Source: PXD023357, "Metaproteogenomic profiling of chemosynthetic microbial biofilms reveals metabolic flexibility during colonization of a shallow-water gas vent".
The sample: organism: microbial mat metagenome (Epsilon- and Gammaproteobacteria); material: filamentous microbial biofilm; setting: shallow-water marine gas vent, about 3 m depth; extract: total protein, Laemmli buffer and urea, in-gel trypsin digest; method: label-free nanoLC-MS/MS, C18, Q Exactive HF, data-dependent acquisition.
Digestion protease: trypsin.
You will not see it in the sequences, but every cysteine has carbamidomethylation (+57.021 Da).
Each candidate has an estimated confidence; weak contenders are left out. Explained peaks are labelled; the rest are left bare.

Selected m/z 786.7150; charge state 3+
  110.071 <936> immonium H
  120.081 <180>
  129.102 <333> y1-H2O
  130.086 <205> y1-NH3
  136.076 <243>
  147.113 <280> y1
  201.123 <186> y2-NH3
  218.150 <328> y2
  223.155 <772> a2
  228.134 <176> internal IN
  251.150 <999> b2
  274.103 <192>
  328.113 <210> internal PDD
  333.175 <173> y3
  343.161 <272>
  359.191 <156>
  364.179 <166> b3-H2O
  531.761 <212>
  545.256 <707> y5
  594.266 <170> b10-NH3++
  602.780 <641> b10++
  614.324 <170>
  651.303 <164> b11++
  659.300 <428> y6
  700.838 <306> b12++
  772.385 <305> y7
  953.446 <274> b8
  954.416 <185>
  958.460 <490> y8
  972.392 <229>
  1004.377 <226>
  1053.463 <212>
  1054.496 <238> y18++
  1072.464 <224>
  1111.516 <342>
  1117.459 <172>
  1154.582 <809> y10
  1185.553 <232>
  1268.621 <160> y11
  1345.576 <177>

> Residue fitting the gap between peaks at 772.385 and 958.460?
The spacing of 186.075 matches tryptophan (W), whose residue mass is 186.079.

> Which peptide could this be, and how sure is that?
HLMEISQNHNPVWINPDDAK - 99%

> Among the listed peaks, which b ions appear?
b2, b8, b10, b11 and b12.

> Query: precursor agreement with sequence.
Calculation gives m/z 786.7147, hence an error of +0.4 ppm.

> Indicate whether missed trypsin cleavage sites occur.
No site was missed.